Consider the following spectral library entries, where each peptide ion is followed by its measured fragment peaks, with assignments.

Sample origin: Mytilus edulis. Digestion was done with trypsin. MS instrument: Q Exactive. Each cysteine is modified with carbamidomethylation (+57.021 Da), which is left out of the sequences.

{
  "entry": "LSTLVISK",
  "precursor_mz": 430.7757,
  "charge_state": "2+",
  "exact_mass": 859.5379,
  "mz": [60.04,70.07,72.08,74.06,84.04,84.08,86.10,88.04,98.98,99.06,101.07,102.05,110.07,120.08,129.10,130.09,132.08,136.07,143.04,147.11,155.12,157.13,159.08,159.11,173.13,175.12,183.11,185.05,185.13,185.16,187.09,187.14,192.10,199.18,201.12,203.07,204.13,208.95,213.16,215.14,216.13,227.17,230.13,231.06,234.14,237.12,274.10,284.16,284.19,302.10,302.17,314.21,347.23,369.17,401.23,446.30,559.38,630.42,635.35,660.42,693.35,711.43,747.46,748.45],
  "RelativeIntensity": [1,13,16,5,7,15,100,10,13,3,3,2,6,16,19,8,3,17,2,18,2,5,4,3,10,4,1,21,4,8,4,3,3,9,7,14,2,3,7,5,4,2,1,20,28,3,3,5,7,7,1,5,18,3,3,17,9,6,5,6,2,1,6,3],
  "ann": ["imm(S)","","imm(V)","imm(T)","","imm(K-NH3)","imm(L/I)","","","","","","","","y1-H2O","y1-NH3","","","","y1","","","","","a2","","b2-H2O","","","int LV-CO","","","","","b2","","","","int LV","y4-NH3 2+","y2-H2O","","","","y2","","","b3-H2O","","","b3","int TLV","y3","","","y4","y5","","","y6","","","y7",""]
}
Match confidence: 0.99